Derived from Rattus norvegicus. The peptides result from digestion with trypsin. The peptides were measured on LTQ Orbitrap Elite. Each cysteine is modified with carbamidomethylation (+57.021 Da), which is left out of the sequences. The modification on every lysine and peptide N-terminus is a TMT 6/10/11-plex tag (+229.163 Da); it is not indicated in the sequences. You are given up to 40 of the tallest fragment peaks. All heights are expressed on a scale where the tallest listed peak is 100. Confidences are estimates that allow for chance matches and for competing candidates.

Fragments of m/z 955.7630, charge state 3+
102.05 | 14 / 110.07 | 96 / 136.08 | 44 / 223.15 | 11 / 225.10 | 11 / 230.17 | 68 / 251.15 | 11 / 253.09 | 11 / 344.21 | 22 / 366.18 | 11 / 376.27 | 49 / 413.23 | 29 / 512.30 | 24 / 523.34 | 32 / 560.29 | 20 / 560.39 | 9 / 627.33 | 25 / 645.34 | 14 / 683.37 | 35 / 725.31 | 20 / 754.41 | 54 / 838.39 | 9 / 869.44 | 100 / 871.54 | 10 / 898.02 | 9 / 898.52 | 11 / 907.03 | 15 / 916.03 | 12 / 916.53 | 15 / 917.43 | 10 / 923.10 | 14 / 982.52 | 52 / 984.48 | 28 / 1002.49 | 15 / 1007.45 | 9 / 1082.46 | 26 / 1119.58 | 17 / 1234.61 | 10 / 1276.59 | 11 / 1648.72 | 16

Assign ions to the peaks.
y1 at 376.27; y2 at 523.34; y3 at 683.37; y4 at 754.41; y5 at 869.44; y6 at 982.52; y7 at 1119.58; y7^2 at 560.29; y8 at 1234.61; b1 at 344.21; b4 at 725.31; b5 at 838.39; b7 at 1082.46; b2-H3PO4 at 413.23; b3-H3PO4 at 512.30; b4-H3PO4 at 627.33; b7-H3PO4 at 984.48; b9-H3PO4 at 1276.59; b12-H3PO4 at 1648.72; b15-H3PO4^2 at 1007.45; precursor-H3PO4^3 at 923.10; internal HL-CO at 223.15; internal DH-CO at 225.10; internal HL at 251.15; internal DH at 253.09; internal DHL at 366.18; imm(E) at 102.05; imm(H) at 110.07; imm(Y) at 136.08; whole tag at 230.17

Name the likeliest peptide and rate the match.
NS(ph)VDLEDYEEQDHLDACFK
Probability: 99%
Also possible: none

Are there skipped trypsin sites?
None.

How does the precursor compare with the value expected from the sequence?
The computed m/z is 955.7612; the error is therefore +1.9 ppm.

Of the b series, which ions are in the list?
b1, b4, b5 and b7.